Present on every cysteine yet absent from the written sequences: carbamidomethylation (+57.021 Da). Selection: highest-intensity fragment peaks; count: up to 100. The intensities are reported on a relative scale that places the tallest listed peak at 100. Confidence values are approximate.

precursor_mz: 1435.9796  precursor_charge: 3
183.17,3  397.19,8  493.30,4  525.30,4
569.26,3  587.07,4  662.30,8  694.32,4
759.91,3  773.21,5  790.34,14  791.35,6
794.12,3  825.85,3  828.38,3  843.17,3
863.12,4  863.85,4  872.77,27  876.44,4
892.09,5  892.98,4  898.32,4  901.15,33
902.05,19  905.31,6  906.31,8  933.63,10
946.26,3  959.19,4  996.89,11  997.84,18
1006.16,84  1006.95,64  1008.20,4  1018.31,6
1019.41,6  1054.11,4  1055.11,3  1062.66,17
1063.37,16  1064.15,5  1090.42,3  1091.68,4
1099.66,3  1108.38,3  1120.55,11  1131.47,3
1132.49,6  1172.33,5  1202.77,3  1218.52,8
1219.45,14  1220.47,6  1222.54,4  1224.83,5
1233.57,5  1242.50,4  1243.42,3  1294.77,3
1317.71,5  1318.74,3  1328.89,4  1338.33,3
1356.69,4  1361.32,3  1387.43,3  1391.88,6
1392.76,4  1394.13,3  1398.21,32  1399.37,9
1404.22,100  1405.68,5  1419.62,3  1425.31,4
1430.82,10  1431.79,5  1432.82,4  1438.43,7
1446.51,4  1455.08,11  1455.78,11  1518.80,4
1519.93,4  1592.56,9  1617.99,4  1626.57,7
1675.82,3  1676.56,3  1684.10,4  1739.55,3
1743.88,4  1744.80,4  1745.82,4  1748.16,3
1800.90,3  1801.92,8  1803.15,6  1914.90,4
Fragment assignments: 397.19 -> y3, 525.30 -> y4, 587.07 -> b6, 662.30 -> y5, 759.91 -> y13^2, 790.34 -> y6, 791.35 -> y6 iso1, 843.17 -> b8, 872.77 -> y15^2, 901.15 -> y16^2, 905.31 -> y7, 1006.16 -> y18^2, 1062.66 -> y19^2, 1120.55 -> y20^2, 1131.47 -> y9, 1218.52 -> y10, 1317.71 -> y11, 1318.74 -> y11 iso1, 1398.21 -> b13, 1399.37 -> b13 iso1, 1455.08 -> y26^2, 1518.80 -> y13, 1519.93 -> y13 iso1, 1743.88 -> y15, 1744.80 -> y15 iso1, 1800.90 -> y16
Call: GAAEEEQQDS(ph)GSEPRGDEDDIPLGPQSNVSLLDQHQHLK
Conf.: 60%
Runners-up: GAAEEEQQDSGS(ph)EPRGDEDDIPLGPQSNVSLLDQHQHLK, 25%; another sequence or form, 15%
Too few site-determining ions to place the modification firmly.
Organism: Homo sapiens

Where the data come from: Species listed for the study: Homo sapiens and Human coronavirus OC43. Conditions of this sample: strain: HEK293; material: cells. Proteolytic enzyme: trypsin. Which instrument and fragmentation? Orbitrap Fusion Lumos and HCD. Fragment masses are of low resolution, good to about 0.5 m/z.